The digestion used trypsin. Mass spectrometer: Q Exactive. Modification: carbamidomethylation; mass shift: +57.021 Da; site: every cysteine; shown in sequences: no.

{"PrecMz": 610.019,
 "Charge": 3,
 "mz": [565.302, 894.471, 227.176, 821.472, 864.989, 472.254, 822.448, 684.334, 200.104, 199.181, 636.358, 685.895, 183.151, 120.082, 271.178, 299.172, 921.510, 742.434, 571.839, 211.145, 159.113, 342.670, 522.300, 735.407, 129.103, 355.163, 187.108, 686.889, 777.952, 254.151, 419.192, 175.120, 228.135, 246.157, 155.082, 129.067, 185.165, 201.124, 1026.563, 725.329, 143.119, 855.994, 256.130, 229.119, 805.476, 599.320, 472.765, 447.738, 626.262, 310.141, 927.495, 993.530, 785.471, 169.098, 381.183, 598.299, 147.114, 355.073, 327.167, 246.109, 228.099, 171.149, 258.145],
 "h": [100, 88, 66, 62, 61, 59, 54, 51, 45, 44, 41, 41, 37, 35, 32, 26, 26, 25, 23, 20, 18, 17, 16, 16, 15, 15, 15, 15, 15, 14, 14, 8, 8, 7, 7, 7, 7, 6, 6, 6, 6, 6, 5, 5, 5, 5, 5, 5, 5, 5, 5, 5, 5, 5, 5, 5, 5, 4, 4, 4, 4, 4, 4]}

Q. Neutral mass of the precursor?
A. 1827.035 Da, where the mass equals 3 times (m/z − 1.00728).

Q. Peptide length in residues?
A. A total of 17 residues.

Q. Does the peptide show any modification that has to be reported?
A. Nope.

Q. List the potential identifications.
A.
  VSSALVEVVSQISTRPR (prob. 99%)

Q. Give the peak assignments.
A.
ion	m/z
y1 +R	175.120
y8++	472.765
y9++ +V	522.300
y10++ +V	571.839
y11++ +E	636.358
y12++ +V	685.895
y13++ +L	742.434
y14++ +A	777.952
y15++ +S	821.472
y16++ +S	864.989
b2 +VS	187.108
y5-NH3	599.320
y8-NH3	927.495
y9-NH3	1026.563
y16-H2O++	855.994
b2-H2O	169.098
b3-H2O	256.130
b4-H2O	327.167
a2	159.113
int(SSA-H2O)	228.099
int(SSA)	246.109